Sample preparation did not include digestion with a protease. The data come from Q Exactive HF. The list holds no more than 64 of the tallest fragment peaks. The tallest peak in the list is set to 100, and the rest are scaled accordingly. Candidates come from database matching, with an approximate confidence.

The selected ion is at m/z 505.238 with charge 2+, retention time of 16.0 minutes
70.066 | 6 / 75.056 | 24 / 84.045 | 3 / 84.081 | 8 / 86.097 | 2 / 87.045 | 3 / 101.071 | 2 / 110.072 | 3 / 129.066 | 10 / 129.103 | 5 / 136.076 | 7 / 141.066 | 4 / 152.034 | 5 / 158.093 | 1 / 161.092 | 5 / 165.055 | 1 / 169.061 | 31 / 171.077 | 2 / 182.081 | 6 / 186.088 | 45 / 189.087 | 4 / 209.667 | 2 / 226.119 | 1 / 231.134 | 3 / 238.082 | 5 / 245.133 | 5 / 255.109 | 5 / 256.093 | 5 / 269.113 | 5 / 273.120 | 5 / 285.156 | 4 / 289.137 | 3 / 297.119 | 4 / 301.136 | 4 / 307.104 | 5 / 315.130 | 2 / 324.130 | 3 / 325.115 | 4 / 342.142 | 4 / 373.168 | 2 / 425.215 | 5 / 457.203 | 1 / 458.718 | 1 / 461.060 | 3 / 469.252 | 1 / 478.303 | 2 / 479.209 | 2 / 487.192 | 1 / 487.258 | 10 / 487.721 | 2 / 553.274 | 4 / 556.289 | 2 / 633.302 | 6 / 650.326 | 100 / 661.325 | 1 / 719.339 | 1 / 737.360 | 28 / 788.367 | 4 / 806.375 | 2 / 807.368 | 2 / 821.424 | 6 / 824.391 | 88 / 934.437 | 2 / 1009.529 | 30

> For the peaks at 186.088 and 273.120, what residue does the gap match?
A difference of 87.032 is observed; it matches serine (S), residue mass 87.032.

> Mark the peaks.
182.081 y1, 269.113 y2, 425.215 y3, 553.274 y4, 650.326 y5, 737.360 y6, 824.391 y7, 186.088 b2, 273.120 b3, 457.203 b5, 633.302 y5-NH3, 806.375 y7-H2O, 807.368 y7-NH3, 934.437 y8-H2O, 169.061 b2-NH3, 255.109 b3-H2O, 256.093 b3-NH3, 342.142 b4-H2O, 158.093 a2, 226.119 int. PQ, 469.252 int. SPQR, 70.066 Imm-P, 84.045 Imm-Q-NH3, 101.071 Imm-Q, 136.076 Imm-Y

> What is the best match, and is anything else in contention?
GQSSPQRSY
Confidence: very high
Other possibilities: n/a